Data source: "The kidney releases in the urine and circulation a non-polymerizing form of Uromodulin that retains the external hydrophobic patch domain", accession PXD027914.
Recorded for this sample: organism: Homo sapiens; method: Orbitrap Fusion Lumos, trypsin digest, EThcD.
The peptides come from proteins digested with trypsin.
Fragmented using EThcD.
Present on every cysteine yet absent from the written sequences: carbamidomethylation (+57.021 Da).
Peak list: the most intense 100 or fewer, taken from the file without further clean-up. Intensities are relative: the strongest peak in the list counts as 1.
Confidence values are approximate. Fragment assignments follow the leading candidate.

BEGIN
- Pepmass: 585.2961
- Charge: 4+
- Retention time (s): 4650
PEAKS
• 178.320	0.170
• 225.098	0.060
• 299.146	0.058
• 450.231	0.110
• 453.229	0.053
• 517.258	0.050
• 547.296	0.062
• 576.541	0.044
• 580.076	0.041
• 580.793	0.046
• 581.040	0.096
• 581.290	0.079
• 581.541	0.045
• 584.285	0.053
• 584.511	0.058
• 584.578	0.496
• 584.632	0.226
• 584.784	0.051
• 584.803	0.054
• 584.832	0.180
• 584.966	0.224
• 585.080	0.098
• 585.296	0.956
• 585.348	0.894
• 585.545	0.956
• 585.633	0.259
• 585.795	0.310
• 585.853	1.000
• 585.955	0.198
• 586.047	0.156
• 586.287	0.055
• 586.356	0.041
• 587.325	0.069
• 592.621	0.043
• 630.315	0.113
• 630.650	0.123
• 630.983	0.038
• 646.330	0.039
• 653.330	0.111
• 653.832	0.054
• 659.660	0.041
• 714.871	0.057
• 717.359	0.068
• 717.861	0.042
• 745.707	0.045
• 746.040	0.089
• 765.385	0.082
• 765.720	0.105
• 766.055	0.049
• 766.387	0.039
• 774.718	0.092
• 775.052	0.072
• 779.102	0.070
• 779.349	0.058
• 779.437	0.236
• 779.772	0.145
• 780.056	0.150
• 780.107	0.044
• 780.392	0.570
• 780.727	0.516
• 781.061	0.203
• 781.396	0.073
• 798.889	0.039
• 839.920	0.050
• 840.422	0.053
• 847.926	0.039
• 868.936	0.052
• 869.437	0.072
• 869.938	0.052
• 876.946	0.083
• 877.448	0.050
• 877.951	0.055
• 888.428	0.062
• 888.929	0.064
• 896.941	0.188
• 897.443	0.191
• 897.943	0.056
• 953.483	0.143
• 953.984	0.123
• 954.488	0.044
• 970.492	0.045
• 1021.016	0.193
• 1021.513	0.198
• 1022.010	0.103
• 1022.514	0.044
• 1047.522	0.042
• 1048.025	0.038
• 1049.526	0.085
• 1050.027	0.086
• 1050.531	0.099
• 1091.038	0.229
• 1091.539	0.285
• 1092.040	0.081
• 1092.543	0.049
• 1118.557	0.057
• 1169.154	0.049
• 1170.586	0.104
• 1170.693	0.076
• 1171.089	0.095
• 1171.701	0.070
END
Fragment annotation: 450.231 y4+; 840.422 y7+ +YNI; 653.330 y12++; 717.359 y13++ +Q; 798.889 y14++ +Y; 547.296 z5+; 970.492 z17++; 1021.016 z18++ +T; 1049.526 z19++ +G; 745.707 z20+++ +H; 225.098 b2+ +SH; 453.229 b8++; 517.258 b9++ +Q; 888.428 b16++; 592.621 b16+++; 630.315 b17+++ +I; 299.146 c3+ +SHG; 646.330 c6+ +TVF; 714.871 c13++; 839.920 c15++ +SY; 896.941 c16++ +N; 953.483 c17++ +I; 1047.522 c19++ +ST; 1091.038 c20++ +S; 580.793 prec-H2O++++; 581.040 prec-NH3++++; 585.296 prec++++; 780.056 prec+++; 581.290 prec-NH3++++ isotope; 581.541 prec-NH3++++ 2nd isotope; 585.545 prec++++ isotope; 585.795 prec++++ 2nd isotope; 586.047 prec++++ 3rd isotope; 630.650 b17+++ isotope; 630.983 b17+++ 2nd isotope; 653.832 y12++ isotope; 717.861 y13++ isotope; 746.040 z20+++ isotope; 888.929 b16++ isotope; 897.443 c16++ isotope; 897.943 c16++ 2nd isotope; 953.984 c17++ isotope; 954.488 c17++ 2nd isotope; 1021.513 z18++ isotope; 1022.010 z18++ 2nd isotope; 1022.514 z18++ 3rd isotope; 1048.025 c19++ isotope; 1050.027 z19++ isotope; 1050.531 z19++ 2nd isotope; 1091.539 c20++ isotope; 1092.040 c20++ 2nd isotope; 1092.543 c20++ 3rd isotope
Peptide call: SHGTVFLYQGIAHSYNISTSR
Conf.: unlikely, 35%
Not ruled out: SHGTVFLYQGLAHSYNLSTSR, unlikely, 30%; SHGTVFLYQGLAHSYNISTSR, unlikely, 30%
The sequence fits with Ile and with Leu.
Measured neutral mass: 2337.155 Da